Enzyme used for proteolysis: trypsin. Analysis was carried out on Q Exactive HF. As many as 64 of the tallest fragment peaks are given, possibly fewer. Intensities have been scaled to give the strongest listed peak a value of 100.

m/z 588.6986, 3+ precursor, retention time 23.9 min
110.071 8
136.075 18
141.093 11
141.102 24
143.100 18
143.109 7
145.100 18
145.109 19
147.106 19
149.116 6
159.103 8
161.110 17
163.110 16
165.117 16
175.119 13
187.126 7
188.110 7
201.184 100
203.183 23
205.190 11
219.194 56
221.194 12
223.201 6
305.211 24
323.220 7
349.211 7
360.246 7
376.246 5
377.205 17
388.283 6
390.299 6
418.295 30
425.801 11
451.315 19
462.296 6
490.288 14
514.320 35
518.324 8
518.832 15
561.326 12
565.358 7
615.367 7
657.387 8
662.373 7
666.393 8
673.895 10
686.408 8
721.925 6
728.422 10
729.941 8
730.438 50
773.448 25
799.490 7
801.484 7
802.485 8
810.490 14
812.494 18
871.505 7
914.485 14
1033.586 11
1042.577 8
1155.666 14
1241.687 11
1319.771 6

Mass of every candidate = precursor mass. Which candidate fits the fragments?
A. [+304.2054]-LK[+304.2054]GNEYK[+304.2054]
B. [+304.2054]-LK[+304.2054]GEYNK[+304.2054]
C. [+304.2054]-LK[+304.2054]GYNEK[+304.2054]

The answer is B. For the b and y ions, the match counts are 6 for A, 9 for B and 6 for C.

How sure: near certain
What each peak is: 451.315 y1, 565.358 y2, 728.422 y3, 914.485 y5, 673.895 y6²⁺, 418.295 b1, 425.801 b2²⁺, 518.832 b4²⁺, 657.387 b6²⁺, 390.299 a1, 136.075 Y immonium, 305.211 cleaved tag